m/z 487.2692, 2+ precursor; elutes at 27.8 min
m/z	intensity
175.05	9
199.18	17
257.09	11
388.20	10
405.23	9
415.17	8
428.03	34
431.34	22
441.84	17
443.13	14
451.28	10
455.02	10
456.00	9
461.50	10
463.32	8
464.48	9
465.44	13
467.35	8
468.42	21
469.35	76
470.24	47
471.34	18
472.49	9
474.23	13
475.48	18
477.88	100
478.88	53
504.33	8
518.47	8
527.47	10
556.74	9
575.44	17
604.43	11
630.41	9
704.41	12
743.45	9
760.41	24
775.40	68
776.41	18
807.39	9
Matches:
* VVAEGIETR (prob. 99%)
Modifications: none | Chemical formula: C41H72N12O15 | Monoisotopic mass: 972.5240 Da | Bond coverage: 6 of 8 | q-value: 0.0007 | Precursor neutral mass: 972.524 Da | Residues the ladder does not order: E7-T8
Labelled peaks:
175.05	9	y1
199.18	17	b2
257.09	11	none
388.20	10	y3-NH3 or y7^2
405.23	9	y3
415.17	8	none
428.03	34	none
431.34	22	none
441.84	17	none
443.13	14	none
451.28	10	none
455.02	10	none
456.00	9	none
461.50	10	none
463.32	8	none
464.48	9	none
465.44	13	none
467.35	8	none
468.42	21	none
469.35	76	none
470.24	47	none
471.34	18	none
472.49	9	none
474.23	13	none
475.48	18	none
477.88	100	prec-H2O^2
478.88	53	none
504.33	8	none
518.47	8	y4
527.47	10	none
556.74	9	none
575.44	17	y5
604.43	11	none
630.41	9	none
704.41	12	y6
743.45	9	none
760.41	24	none
775.40	68	y7
776.41	18	y7 isotope
807.39	9	none

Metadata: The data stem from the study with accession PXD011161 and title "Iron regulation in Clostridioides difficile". Species: Clostridioides difficile 050-P50-2011. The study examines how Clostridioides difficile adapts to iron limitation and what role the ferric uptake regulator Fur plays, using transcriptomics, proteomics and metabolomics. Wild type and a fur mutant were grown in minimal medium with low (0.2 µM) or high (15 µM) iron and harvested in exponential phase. Conditions of this sample: material: cells (cytoplasmic proteome); genotype: wild type; treatment: low iron; dose: 0.2 µM iron; time: exponential growth phase; medium: Clostridium difficile minimal medium (CDMM). Enzymatic digestion was performed using trypsin. These are CID spectra acquired on LTQ Orbitrap Elite. Fragment tolerance: 0.5 m/z.